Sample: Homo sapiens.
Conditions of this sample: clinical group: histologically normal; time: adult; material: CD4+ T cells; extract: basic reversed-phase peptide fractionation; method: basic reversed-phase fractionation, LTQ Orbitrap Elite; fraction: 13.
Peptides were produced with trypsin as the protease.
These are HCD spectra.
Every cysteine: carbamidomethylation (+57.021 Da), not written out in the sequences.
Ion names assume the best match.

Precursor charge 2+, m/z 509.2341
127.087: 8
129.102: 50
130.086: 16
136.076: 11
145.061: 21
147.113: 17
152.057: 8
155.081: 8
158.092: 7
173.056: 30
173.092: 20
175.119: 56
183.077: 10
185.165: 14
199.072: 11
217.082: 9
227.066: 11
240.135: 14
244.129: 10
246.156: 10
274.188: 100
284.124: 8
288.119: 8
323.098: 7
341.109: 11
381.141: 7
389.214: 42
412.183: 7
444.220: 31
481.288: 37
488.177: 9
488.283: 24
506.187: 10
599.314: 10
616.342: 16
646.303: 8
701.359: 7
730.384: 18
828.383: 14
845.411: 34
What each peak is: 145.061 -> a1, 158.092 -> y1-NH3, 173.056 -> b1, 175.119 -> y1, 274.188 -> y2, 389.214 -> y3, 488.283 -> y4, 599.314 -> y5-NH3, 616.342 -> y5, 730.384 -> y6, 828.383 -> y7-NH3, 845.411 -> y7
Proposed sequence: (+43.01)-EDNQVDVR, 99%
Modified residues: carbamylation on the N-terminus | Formula: C39H64N14O18 | Theoretical neutral mass: 1016.4523 Da | Matched intensity: 50% | Bond coverage: 7 of 7 | Source protein: Zinc finger MYND domain-containing protein 11 (ZMYND11, Q15326) | Location: 302-309 | Species: Homo sapiens | Neutral mass: 1016.454 Da | Residues the ladder does not order: none